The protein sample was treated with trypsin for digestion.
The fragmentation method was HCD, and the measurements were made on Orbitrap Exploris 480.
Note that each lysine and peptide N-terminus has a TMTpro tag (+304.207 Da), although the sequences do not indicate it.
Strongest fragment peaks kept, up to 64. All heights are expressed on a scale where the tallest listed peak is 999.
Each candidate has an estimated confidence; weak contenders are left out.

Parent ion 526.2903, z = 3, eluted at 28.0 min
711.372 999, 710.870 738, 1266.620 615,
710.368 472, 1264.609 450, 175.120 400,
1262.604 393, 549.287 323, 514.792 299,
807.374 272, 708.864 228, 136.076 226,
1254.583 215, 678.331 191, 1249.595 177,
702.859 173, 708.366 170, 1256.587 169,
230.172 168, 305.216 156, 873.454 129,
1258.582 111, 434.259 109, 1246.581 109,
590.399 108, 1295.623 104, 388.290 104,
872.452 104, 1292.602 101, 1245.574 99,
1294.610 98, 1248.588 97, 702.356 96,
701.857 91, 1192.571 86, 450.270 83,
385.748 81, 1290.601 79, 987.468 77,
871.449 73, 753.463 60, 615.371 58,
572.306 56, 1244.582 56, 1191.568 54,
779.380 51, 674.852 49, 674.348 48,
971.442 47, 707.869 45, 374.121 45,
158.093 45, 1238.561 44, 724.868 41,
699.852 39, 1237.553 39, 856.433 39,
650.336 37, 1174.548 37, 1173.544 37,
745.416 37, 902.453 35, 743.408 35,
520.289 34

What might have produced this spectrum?
EDEEYKR, 0.99

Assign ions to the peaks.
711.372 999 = none, 710.870 738 = none, 1266.620 615 = none,
710.368 472 = none, 1264.609 450 = none, 175.120 400 = y1,
1262.604 393 = none, 549.287 323 = b2, 514.792 299 = y5^2+,
807.374 272 = b4, 708.864 228 = none, 136.076 226 = immonium Y,
1254.583 215 = none, 678.331 191 = b3, 1249.595 177 = none,
702.859 173 = none, 708.366 170 = none, 1256.587 169 = none,
230.172 168 = none, 305.216 156 = cleaved tag, 873.454 129 = none,
1258.582 111 = none, 434.259 109 = b1, 1246.581 109 = none,
590.399 108 = y2-NH3, 1295.623 104 = none, 388.290 104 = none,
872.452 104 = none, 1292.602 101 = none, 1245.574 99 = none,
1294.610 98 = none, 1248.588 97 = none, 702.356 96 = none,
701.857 91 = none, 1192.571 86 = none, 450.270 83 = y4^2+,
385.748 81 = y3^2+, 1290.601 79 = none, 987.468 77 = none,
871.449 73 = none, 753.463 60 = y3-NH3, 615.371 58 = none,
572.306 56 = y6^2+, 1244.582 56 = none, 1191.568 54 = none,
779.380 51 = a4, 674.852 49 = none, 674.348 48 = none,
971.442 47 = none, 707.869 45 = none, 374.121 45 = int. DEE,
158.093 45 = y1-NH3, 1238.561 44 = none, 724.868 41 = none,
699.852 39 = none, 1237.553 39 = none, 856.433 39 = none,
650.336 37 = a3, 1174.548 37 = none, 1173.544 37 = none,
745.416 37 = none, 902.453 35 = none, 743.408 35 = none,
520.289 34 = precursor-H2O^3+